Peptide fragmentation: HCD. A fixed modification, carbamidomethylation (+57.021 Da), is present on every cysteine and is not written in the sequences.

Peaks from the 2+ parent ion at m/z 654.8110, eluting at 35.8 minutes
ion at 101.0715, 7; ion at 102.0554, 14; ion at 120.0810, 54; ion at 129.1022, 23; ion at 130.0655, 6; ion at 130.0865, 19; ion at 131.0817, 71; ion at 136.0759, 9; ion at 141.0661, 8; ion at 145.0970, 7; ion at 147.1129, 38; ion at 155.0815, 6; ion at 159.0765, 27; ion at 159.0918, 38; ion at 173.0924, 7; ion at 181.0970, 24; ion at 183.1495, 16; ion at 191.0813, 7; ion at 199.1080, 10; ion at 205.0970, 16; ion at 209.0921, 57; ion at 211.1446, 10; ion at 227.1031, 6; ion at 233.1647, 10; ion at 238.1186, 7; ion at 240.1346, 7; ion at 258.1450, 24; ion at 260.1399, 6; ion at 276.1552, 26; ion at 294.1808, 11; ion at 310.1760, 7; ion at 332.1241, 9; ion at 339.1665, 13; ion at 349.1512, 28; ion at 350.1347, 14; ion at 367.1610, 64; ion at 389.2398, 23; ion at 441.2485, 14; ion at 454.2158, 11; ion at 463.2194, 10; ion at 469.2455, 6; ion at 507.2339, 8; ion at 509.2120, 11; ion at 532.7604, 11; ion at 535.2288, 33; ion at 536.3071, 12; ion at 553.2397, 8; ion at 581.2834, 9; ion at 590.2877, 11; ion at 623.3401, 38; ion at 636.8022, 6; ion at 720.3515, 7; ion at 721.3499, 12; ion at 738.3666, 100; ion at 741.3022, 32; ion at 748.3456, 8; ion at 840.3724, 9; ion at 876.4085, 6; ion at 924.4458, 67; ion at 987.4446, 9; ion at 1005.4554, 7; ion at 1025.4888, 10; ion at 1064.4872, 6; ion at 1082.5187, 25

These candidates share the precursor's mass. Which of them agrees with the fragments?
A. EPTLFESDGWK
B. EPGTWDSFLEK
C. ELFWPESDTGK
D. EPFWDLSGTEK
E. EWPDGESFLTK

B (EPGTWDSFLEK). Match counts for b and y ions: 4 for A, 11 for B, 3 for C, 5 for D and 2 for E.

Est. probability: 0.99
Peaks accounted for: 102.06 a1 | 120.08 imm. F | 129.10 y1-H2O | 130.09 y1-NH3 | 131.08 int(GT-CO) | 141.07 int(GT-H2O) | 147.11 y1 | 155.08 int(PG) | 159.08 int(GT) | 159.09 imm. W | 199.11 a2 | 209.09 b2-H2O | 227.10 b2 | 258.15 y2-H2O | 276.16 y2 | 332.12 int(DSF-H2O) | 350.13 int(DSF) | 367.16 b4-H2O | 389.24 y3 | 454.22 y7-NH3^2 | 463.22 int(DSFL) | 532.76 y9-H2O^2 | 536.31 y4 | 553.24 b5-H2O | 581.28 y10-H2O^2 | 590.29 y10^2 | 623.34 y5 | 720.35 y6-H2O | 738.37 y6 | 924.45 y7 | 1025.49 y8 | 1082.52 y9